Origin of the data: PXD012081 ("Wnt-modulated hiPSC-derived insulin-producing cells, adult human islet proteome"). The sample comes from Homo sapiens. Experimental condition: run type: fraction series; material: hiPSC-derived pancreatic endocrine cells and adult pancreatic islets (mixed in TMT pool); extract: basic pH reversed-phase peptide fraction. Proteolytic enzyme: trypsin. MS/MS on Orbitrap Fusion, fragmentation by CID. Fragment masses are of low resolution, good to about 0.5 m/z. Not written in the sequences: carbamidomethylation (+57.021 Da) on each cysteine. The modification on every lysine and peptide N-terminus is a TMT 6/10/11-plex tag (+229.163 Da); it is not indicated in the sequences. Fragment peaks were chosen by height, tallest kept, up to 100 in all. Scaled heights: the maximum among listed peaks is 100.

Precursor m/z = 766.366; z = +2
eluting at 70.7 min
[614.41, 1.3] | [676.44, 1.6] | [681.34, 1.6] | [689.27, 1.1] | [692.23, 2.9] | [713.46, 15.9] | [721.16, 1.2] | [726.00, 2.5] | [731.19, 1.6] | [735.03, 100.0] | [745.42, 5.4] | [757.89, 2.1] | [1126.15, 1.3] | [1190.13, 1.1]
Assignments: {"b4": 614.41}
Leading candidate: LTAVCM[Oxidation]ECFR (possible)
Measured neutral mass: 1530.717 Da